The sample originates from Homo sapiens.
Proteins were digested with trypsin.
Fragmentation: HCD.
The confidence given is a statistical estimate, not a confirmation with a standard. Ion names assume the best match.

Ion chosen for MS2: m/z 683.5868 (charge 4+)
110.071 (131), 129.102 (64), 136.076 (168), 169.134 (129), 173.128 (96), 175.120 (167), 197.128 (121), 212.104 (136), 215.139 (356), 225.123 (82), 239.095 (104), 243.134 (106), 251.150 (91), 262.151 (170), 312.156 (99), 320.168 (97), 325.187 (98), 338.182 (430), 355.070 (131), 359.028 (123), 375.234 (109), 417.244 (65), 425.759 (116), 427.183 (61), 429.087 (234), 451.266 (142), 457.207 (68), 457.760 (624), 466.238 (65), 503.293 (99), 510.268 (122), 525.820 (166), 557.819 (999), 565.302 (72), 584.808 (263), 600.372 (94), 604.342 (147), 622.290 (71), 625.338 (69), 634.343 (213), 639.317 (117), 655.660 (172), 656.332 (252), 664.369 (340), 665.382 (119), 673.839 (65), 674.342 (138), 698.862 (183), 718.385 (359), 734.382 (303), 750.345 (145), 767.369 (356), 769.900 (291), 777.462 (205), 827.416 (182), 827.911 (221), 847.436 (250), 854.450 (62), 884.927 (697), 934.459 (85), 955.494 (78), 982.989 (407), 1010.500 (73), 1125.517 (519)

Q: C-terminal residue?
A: It is arginine (R).

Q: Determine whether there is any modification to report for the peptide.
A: No modifications to list.

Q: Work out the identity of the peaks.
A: 175.120 -> y1 | 212.104 -> b2 | 312.156 -> internal PVD | 325.187 -> b3 | 427.183 -> internal PVDD | 510.268 -> b5 | 584.808 -> y9²⁺ | 622.290 -> b6-NH3 | 625.338 -> y10-H2O²⁺ | 634.343 -> y10²⁺ | 639.317 -> b6 | 655.660 -> y17³⁺ | 698.862 -> y11²⁺ | 734.382 -> y12²⁺ | 750.345 -> b7-NH3 | 767.369 -> b7 | 769.900 -> y13²⁺ | 827.416 -> y14²⁺ | 827.911 -> y14²⁺ iso1 | 884.927 -> y15²⁺ | 934.459 -> y16²⁺ | 982.989 -> y17²⁺

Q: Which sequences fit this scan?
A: PNIGQEQPVDDAAEVPQREPEKER [very high, 99%]